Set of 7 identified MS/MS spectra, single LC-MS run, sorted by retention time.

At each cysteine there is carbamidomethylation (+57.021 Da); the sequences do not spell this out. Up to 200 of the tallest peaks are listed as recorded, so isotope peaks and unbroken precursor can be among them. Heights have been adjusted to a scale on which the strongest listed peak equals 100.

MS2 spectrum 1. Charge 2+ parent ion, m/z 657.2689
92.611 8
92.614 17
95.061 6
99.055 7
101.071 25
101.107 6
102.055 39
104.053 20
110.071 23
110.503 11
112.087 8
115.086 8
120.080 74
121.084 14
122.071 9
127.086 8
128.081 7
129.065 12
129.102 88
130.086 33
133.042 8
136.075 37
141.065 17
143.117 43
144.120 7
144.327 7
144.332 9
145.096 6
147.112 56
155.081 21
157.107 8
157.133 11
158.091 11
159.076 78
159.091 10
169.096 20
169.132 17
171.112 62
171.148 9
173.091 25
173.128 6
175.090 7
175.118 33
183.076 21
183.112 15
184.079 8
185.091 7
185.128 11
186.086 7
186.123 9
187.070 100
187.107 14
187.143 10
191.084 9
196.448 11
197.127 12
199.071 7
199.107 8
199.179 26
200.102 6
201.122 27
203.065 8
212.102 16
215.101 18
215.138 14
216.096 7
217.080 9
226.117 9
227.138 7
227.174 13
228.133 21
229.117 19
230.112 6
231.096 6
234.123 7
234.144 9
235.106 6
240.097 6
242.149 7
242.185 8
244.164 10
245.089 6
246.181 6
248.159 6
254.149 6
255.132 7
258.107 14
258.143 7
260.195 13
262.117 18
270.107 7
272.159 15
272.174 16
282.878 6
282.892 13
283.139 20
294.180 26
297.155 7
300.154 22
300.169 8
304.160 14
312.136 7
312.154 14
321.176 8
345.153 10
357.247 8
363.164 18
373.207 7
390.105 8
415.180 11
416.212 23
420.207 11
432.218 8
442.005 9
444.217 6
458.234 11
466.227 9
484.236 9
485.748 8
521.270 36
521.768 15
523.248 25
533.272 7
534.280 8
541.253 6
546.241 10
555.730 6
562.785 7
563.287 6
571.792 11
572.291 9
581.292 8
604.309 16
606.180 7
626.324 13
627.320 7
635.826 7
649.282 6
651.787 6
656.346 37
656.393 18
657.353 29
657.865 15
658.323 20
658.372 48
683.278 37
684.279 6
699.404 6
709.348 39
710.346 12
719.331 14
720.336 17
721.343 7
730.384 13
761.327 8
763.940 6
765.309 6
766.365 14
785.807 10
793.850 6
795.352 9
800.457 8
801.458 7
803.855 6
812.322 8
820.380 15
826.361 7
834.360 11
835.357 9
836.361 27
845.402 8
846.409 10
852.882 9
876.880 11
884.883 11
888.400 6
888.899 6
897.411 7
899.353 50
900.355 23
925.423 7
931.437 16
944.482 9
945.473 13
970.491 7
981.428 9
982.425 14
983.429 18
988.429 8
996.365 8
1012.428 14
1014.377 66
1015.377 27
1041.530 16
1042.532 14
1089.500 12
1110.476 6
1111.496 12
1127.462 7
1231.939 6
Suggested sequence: DALDSECGGDFK [99%]
Bond coverage: 9 of 11
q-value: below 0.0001
From protein: Annexin (anxa13l, A0A671VCV7)
Ion assignments:
imm. K 101.11
imm. E 102.06
imm. F 120.08
imm. F M+1 121.08
y1-H2O+ 129.10
y1-NH3+ 130.09
imm. C(cam) 133.04
y1+ 147.11
a2+ 159.08
b2+ 187.07
a3+ 272.16
y2+ 294.18
b3+ 300.15
CGGD internal 390.11
b4+ 415.18
y4+ 466.23
y5+ 523.25
y6+ 683.28
y6+ M+1 684.28
y7+ 812.32
y8+ 899.35
y8+ M+1 900.36
y9-H2O+ 996.37
y9+ 1014.38
y9+ M+1 1015.38
y10+ 1127.46

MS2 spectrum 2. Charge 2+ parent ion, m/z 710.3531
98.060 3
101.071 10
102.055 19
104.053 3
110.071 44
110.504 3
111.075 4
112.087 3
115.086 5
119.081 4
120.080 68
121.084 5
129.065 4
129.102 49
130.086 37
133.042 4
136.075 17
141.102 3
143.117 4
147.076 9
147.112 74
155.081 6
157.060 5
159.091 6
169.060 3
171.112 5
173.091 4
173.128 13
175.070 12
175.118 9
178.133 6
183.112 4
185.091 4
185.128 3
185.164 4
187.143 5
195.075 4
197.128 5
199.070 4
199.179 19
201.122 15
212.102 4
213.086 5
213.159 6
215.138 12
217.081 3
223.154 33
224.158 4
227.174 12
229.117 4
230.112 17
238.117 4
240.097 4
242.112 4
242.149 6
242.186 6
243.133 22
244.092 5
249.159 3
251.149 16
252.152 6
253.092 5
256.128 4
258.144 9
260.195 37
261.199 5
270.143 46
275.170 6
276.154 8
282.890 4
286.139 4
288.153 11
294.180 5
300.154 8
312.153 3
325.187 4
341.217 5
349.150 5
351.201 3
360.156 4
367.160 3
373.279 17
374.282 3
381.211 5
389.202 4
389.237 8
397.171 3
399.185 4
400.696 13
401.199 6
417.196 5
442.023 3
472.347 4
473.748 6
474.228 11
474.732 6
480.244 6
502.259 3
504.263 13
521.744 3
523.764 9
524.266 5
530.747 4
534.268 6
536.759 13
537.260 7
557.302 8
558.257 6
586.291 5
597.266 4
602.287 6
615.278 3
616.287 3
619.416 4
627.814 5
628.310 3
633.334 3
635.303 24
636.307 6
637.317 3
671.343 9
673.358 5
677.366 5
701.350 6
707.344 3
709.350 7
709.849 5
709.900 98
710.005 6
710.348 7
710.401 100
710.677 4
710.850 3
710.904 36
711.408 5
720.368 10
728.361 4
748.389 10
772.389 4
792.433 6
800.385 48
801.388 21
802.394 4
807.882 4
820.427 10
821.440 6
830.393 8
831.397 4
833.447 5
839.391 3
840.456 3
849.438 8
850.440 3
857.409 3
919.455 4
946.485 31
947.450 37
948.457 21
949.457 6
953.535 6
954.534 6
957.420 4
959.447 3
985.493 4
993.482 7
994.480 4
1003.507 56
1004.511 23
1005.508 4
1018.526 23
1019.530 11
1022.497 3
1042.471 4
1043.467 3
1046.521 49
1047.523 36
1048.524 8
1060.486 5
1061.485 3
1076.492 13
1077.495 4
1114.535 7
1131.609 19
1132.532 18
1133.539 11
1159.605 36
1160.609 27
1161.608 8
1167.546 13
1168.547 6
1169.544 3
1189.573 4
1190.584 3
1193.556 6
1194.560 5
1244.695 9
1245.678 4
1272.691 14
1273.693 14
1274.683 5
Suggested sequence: SSLEGPTIMDIEK [99%]
Bond coverage: 11 of 12
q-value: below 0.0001
From protein: Cytoplasmic FMR1-interacting protein (CYFIP1, A0A671VRQ2)
Ion assignments:
imm. E 102.06
imm. M 104.05
y1-H2O+ 129.10
y1-NH3+ 130.09
a2+ 147.08
y1+ 147.11
b2-H2O+ 157.06
b2+ 175.07
GPT-H2O internal 238.12
GPT internal 256.13
y2-H2O+ 258.14
b3-H2O+ 270.14
y2+ 276.15
b3+ 288.15
LEG internal 300.15
IMD internal 360.16
a4+ 389.20
y3+ 389.24
b4-H2O+ 399.19
b4+ 417.20
y8++ 473.75
y9++ 502.26
y4+ 504.26
PTIMD internal 558.26
y5+ 635.30
y5+ M+1 636.31
PTIMDI internal 671.34
p-H2O++ 701.35
p++ 710.35
p++ M+1 710.85
y6+ 748.39
y7+ 849.44
y7+ M+1 850.44
y8+ 946.49
y9-H2O+ 985.49
y9+ 1003.51
y9+ M+1 1004.51
y9+ M+2 1005.51
y10-H2O+ 1114.54

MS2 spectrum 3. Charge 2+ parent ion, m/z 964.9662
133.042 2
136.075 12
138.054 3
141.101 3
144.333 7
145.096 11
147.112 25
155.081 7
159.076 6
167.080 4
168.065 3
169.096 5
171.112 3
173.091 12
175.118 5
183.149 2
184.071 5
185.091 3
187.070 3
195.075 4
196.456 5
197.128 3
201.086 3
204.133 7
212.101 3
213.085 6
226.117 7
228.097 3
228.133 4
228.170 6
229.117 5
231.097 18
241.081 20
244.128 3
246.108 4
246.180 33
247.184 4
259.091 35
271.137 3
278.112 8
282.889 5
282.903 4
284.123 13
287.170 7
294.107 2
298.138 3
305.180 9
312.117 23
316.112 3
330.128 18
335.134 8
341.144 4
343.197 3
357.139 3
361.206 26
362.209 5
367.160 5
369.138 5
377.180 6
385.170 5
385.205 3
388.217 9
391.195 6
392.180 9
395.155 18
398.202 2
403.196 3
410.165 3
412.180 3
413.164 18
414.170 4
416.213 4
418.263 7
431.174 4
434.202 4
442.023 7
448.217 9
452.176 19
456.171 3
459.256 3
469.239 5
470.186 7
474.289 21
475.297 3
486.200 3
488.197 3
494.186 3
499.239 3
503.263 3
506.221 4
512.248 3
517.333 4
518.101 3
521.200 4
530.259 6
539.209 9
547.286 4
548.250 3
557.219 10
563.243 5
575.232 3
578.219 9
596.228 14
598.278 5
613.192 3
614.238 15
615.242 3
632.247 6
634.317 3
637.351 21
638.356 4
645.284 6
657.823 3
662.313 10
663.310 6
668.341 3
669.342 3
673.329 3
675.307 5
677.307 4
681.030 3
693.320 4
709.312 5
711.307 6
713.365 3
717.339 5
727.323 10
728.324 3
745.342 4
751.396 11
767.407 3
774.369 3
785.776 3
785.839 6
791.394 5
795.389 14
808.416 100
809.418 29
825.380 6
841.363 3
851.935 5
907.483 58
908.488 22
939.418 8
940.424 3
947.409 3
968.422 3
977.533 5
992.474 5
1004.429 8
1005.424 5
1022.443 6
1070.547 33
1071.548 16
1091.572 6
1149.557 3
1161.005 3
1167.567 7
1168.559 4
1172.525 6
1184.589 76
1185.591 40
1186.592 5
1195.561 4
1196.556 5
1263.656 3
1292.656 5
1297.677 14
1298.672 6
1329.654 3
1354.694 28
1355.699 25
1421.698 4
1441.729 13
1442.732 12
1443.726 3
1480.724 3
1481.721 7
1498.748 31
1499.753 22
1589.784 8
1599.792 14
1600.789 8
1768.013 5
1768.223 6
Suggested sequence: EEATGSGINYVGNYLDVK [99%]
Bond coverage: 16 of 17
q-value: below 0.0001
From protein: DELTA-sagatoxin-Srs1a-like (apnl, A0A671XUX8)
Ion assignments:
imm. Y 136.08
AT-CO internal 145.10
y1+ 147.11
AT-H2O internal 155.08
TG internal 159.08
GI internal 171.11
AT internal 173.09
EA internal 201.09
TGS-H2O internal 228.10
IN internal 228.13
y2-H2O+ 228.17
LD internal 229.12
a2+ 231.10
b2-H2O+ 241.08
TGS internal 246.11
y2+ 246.18
y2+ M+1 247.18
b2+ 259.09
VGN internal 271.14
NY internal 278.11
b3-H2O+ 312.12
b3+ 330.13
GNY internal 335.13
y3-H2O+ 343.20
y3+ 361.21
y3+ M+1 362.21
NYV internal 377.18
INY internal 391.20
YLD internal 392.18
b4-H2O+ 413.16
b4-H2O+ M+1 414.17
b4+ 431.17
NYVG internal 434.20
GINY internal 448.22
b5-H2O+ 470.19
y4+ 474.29
y4+ M+1 475.30
b5+ 488.20
NYLD internal 506.22
b6-H2O+ 557.22
b6+ 575.23
b7-H2O+ 614.24
b7-H2O+ M+1 615.24
b7+ 632.25
y5+ 637.35
y5+ M+1 638.36
b8-H2O+ 727.32
b8-H2O+ M+1 728.32
y6+ 751.40
y7-NH3+ 791.39
y7+ 808.42
y7+ M+1 809.42
b9-H2O+ 841.36
y8+ 907.48
y8+ M+1 908.49
b10-H2O+ 1004.43
b10-H2O+ M+1 1005.42
b10+ 1022.44
y9+ 1070.55
y9+ M+1 1071.55
y10-NH3+ 1167.57
y10+ 1184.59
y10+ M+1 1185.59
y10+ M+2 1186.59
y11+ 1297.68
y11+ M+1 1298.67
y12+ 1354.69
y12+ M+1 1355.70
y13+ 1441.73
y13+ M+1 1442.73
y13+ M+2 1443.73
y14-H2O+ 1480.72
y14-NH3+ 1481.72
y14+ 1498.75
y14+ M+1 1499.75
y15+ 1599.79
y15+ M+1 1600.79

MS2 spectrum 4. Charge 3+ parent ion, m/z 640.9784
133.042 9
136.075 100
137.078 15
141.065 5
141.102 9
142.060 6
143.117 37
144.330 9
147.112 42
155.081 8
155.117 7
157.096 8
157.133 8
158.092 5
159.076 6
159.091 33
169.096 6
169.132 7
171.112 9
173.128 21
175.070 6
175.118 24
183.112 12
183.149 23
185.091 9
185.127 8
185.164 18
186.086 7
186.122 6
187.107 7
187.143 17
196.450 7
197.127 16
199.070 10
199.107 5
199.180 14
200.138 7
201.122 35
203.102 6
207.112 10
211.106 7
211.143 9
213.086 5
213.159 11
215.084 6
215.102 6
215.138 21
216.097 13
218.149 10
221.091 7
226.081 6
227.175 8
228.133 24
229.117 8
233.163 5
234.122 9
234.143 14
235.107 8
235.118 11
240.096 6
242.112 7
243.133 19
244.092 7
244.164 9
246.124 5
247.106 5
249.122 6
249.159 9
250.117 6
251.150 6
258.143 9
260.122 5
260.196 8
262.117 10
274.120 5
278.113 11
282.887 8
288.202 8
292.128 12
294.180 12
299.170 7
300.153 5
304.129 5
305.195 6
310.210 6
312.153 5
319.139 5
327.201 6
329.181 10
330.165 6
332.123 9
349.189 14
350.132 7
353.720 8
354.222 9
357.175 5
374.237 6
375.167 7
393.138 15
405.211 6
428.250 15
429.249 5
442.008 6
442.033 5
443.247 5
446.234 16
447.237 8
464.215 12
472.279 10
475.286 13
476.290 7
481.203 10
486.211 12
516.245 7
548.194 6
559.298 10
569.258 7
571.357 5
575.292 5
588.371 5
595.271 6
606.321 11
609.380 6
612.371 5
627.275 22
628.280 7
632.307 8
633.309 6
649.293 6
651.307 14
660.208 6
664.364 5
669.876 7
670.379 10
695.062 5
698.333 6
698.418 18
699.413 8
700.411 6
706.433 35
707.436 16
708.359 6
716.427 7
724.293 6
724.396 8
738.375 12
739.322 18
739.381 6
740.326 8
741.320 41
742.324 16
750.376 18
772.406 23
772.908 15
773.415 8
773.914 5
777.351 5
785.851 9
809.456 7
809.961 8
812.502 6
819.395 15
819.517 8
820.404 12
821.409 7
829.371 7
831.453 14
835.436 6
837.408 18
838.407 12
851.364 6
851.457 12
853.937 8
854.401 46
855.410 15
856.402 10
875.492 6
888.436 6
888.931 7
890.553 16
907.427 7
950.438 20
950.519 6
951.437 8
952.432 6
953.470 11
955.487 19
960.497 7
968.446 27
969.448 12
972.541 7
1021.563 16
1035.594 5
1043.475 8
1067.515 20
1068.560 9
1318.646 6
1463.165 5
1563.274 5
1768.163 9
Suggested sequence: GIDIHDVSMVLNYDMAK [99%]
Bond coverage: 12 of 16
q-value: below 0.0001
From protein: Probable ATP-dependent RNA helicase DDX23 (DDX23, A0A671VTA5)
Ion assignments:
imm. Y 136.08
imm. Y M+1 137.08
a2+ 143.12
y1+ 147.11
b2+ 171.11
y2-H2O+ 200.14
y2-NH3+ 201.12
y2+ 218.15
a3+ 258.14
VLN internal 327.20
y3+ 349.19
NYD internal 393.14
y4+ 464.22
DIHD internal 481.20
y5+ 627.28
y5+ M+1 628.28
b6+ 651.31
y6-NH3+ 724.29
y6+ 741.32
y6+ M+1 742.32
b7+ 750.38
b8-H2O+ 819.40
b8-H2O+ M+1 820.40
b8-H2O+ M+2 821.41
b8+ 837.41
b8+ M+1 838.41
y7+ 854.40
y7+ M+1 855.41
b9-H2O+ 950.44
b9-H2O+ M+1 951.44
y8+ 953.47
b9+ 968.45
b9+ M+1 969.45
b10+ 1067.52

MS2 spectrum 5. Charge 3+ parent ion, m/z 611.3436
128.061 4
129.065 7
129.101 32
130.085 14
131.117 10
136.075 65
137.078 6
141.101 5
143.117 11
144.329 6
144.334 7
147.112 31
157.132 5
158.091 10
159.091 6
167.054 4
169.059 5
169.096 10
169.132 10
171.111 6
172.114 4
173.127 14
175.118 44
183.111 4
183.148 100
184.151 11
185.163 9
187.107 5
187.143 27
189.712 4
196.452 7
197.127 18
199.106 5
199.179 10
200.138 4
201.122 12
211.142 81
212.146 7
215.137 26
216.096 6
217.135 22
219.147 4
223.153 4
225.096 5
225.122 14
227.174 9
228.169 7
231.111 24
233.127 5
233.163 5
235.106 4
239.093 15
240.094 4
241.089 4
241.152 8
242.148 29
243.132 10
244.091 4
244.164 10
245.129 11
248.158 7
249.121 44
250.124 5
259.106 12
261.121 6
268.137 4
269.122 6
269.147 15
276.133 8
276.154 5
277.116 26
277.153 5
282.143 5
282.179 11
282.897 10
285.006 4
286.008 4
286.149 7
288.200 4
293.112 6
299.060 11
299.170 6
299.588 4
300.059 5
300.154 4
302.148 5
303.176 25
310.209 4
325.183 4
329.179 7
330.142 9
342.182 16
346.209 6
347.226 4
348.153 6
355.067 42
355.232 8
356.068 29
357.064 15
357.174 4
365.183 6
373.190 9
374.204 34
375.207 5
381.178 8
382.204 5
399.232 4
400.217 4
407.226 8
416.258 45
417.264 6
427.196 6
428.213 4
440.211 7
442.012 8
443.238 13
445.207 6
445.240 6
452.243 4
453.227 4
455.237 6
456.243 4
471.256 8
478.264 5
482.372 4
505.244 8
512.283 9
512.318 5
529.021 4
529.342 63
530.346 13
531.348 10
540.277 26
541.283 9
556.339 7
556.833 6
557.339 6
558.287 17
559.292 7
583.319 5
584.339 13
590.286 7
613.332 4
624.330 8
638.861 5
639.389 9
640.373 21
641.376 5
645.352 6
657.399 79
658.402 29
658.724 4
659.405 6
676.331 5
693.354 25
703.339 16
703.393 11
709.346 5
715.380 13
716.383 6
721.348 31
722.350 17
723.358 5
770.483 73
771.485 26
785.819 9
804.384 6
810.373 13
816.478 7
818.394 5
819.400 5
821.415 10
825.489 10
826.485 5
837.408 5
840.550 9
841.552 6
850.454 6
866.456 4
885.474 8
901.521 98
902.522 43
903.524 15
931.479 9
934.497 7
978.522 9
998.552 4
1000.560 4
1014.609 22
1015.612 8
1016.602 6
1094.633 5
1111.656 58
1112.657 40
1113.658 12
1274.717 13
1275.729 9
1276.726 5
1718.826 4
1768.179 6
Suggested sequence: EFAPIYPIMLQLLQR [99%]
Bond coverage: 13 of 14
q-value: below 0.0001
From protein: Conserved oligomeric Golgi complex subunit 5 (COG5, A0A671VD51)
Ion assignments:
imm. Y 136.08
imm. Y M+1 137.08
AP-CO internal 141.10
y1-NH3+ 158.09
AP internal 169.10
y1+ 175.12
PI-CO internal 183.15
PI-CO internal M+1 184.15
LL-CO internal 199.18
PI internal 211.14
PI internal M+1 212.15
IM-CO internal 217.14
LL internal 227.17
YP-CO internal 233.13
LQ internal 242.15
IM internal 245.13
a2+ 249.12
a2+ M+1 250.12
b2-H2O+ 259.11
YP internal 261.12
b2+ 277.12
IY internal 277.15
API internal 282.18
y2-NH3+ 286.15
y2+ 303.18
b3-H2O+ 330.14
PIM internal 342.18
b3+ 348.15
LQL internal 355.23
MLQ internal 373.19
PIY internal 374.20
PIY internal M+1 375.21
y3-NH3+ 399.23
y3+ 416.26
y3+ M+1 417.26
b4-H2O+ 427.20
b4+ 445.21
APIY internal 445.24
PIYP internal 471.26
YPIM internal 505.24
y4-NH3+ 512.32
y4+ 529.34
y4+ M+1 530.35
b5-H2O+ 540.28
b5-H2O+ M+1 541.28
b5+ 558.29
b5+ M+1 559.29
PIMLQ internal 583.32
PIYPI internal 584.34
y5-NH3+ 640.37
y5-NH3+ M+1 641.38
y5+ 657.40
y5+ M+1 658.40
y5+ M+2 659.41
a6+ 693.35
b6-H2O+ 703.34
PIYPIM internal 715.38
PIYPIM internal M+1 716.38
b6+ 721.35
b6+ M+1 722.35
b6+ M+2 723.36
y6+ 770.48
y6+ M+1 771.49
y7+ 901.52
y7+ M+1 902.52
y7+ M+2 903.52
b8+ 931.48
y8+ 1014.61
y8+ M+1 1015.61
y9-NH3+ 1094.63
y9+ 1111.66
y9+ M+1 1112.66
y9+ M+2 1113.66
y10+ 1274.72
y10+ M+1 1275.73
y10+ M+2 1276.73

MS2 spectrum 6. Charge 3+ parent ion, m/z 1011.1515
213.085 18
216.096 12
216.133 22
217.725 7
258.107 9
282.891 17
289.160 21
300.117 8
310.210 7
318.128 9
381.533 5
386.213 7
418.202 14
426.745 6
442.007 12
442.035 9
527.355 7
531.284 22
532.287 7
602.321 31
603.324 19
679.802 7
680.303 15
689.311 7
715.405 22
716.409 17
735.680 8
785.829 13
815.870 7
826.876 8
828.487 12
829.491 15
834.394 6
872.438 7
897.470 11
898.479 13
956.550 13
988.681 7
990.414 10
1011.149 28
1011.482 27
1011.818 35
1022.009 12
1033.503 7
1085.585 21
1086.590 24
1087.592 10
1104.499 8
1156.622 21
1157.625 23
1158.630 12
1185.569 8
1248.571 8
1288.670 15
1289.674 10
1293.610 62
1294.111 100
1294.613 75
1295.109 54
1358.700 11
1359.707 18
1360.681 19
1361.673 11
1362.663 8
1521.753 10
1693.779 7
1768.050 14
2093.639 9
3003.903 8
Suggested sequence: (ac)-STSKSNM(ox)SDLGQSLYAM(ox)AEQLIALENR [90%]
Bond coverage: 11 of 26
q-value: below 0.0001
From protein: Complement C1q-like protein 4 (LOC115590163, A0A671VUP3)
Ion assignments:
b2-H2O+ 213.09
y2+ 289.16
b3-H2O+ 300.12
b3+ 318.13
y3+ 418.20
y4+ 531.28
y4+ M+1 532.29
y5+ 602.32
y5+ M+1 603.32
y6+ 715.41
y6+ M+1 716.41
y7+ 828.49
y8+ 956.55
p+++ 1011.15
p+++ M+1 1011.48
p+++ M+2 1011.82
y9+ 1085.59
y9+ M+1 1086.59
y9+ M+2 1087.59
y10+ 1156.62
y10+ M+1 1157.63
y10+ M+2 1158.63
y23++ 1293.61
y23++ M+1 1294.11
y23++ M+2 1294.61
y23++ M+3 1295.11

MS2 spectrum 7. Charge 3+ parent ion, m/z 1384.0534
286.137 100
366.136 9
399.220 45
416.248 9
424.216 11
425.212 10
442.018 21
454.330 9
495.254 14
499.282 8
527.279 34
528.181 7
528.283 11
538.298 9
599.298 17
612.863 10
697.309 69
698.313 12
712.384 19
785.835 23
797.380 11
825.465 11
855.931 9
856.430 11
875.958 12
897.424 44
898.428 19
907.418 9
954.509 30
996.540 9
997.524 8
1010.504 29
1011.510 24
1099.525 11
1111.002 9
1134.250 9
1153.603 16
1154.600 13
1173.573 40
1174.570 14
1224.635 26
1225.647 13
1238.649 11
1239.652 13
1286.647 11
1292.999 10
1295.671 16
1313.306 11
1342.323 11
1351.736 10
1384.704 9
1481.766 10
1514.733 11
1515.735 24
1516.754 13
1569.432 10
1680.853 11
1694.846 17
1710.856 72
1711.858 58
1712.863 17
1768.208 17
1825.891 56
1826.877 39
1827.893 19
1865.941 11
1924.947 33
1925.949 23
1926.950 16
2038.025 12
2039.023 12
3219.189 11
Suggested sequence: DGLLQPGTTLELLEAQAASGFIVDPVNNLYLTVSDAYNK [90%]
Bond coverage: 17 of 38
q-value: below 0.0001
From protein: Desmoplakin b (LOC115591463, A0A671W225)
Ion assignments:
b3+ 286.14
b4+ 399.22
y3+ 424.22
PVNN internal 425.21
y4+ 495.25
a5+ 499.28
b5+ 527.28
b5+ M+1 528.28
PGTTLE internal 599.30
y6+ 697.31
y6+ M+1 698.31
y15++ 855.93
y15++ M+1 856.43
y8+ 897.42
y8+ M+1 898.43
y9+ 1010.50
y9+ M+1 1011.51
y10+ 1173.57
y10+ M+1 1174.57
b12+ 1238.65
b12+ M+1 1239.65
y11+ 1286.65
b13+ 1351.74
y13+ 1514.73
y15+ 1710.86
y15+ M+1 1711.86
y15+ M+2 1712.86
y16+ 1825.89
y17+ 1924.95
y17+ M+1 1925.95
y17+ M+2 1926.95
y18+ 2038.03
y18+ M+1 2039.02

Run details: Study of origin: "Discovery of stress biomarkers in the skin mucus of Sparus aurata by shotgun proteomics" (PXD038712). organism=Sparus aurata. Experimental condition: material: skin mucus; treatment: repeated net-handling. Digestion enzyme: trypsin. Acquisition was done on Q Exactive.